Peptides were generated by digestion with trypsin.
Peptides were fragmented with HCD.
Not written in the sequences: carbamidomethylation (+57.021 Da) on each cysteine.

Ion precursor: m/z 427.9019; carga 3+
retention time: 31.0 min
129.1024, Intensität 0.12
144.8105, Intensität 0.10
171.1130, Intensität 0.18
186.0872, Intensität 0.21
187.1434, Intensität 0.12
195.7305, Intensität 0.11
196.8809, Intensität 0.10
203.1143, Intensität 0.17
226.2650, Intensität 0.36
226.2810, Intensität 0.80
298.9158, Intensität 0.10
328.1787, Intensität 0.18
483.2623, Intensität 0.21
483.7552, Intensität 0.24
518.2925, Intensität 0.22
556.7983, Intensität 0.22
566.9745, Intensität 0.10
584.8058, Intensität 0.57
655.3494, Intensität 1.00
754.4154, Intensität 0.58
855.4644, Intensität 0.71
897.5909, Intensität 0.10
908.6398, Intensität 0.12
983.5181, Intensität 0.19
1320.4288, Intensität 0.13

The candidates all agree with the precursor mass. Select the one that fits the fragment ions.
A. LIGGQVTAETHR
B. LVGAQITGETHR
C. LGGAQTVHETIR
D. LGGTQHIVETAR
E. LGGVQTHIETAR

C. Matched b and y ions: 1 for A, 1 for B, 8 for C, 2 for D and 2 for E.

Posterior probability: 0.99
Fragment matches:
ion	m/z
y4	518.2925
y5	655.3494
y5^2+	328.1787
y6	754.4154
y7	855.4644
y8	983.5181
y11^2+	584.8058
b2	171.1130
y8-H2O^2+	483.2623
y8-NH3^2+	483.7552
internal GGA	186.0872